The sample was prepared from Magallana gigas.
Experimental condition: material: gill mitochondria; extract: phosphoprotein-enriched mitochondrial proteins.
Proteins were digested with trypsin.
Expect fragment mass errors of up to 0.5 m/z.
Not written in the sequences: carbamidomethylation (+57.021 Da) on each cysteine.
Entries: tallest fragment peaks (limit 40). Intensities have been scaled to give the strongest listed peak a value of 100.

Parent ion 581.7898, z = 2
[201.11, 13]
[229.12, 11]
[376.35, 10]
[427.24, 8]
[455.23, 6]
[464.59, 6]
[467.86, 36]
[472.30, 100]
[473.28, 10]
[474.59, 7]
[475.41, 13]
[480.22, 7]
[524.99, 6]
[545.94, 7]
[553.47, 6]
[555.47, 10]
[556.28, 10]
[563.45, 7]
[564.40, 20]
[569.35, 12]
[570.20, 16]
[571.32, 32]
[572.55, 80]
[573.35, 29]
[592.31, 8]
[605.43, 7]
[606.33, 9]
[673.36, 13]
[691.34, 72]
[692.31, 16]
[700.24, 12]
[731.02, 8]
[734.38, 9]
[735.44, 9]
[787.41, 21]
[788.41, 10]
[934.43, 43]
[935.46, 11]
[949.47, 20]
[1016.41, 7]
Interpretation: DIFSEVPNNK
Certainty: almost certain, 99%
Not ruled out: none
Elemental formula: C51H79N13O18 | Theoretical neutral mass: 1161.5666 Da | Precursor mass error: -1.3 ppm | Share of listed intensity explained: 69% | Backbone bonds with an ion: 7 of 9 | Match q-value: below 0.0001
Assigned peaks: 472.30 y(4), 571.32 y(5), 700.24 y(6), 787.41 y(7), 934.43 y(8), 467.86 y(8)²⁺, 229.12 b(2), 376.35 b(3), 592.31 b(5), 691.34 b(6), 788.41 b(7), 1016.41 b(9), 455.23 y(4)-NH3, 673.36 b(6)-H2O, 201.11 a(2), 572.55 p-H2O²⁺, 473.28 y(4) M+1, 692.31 b(6) M+1, 935.46 y(8) M+1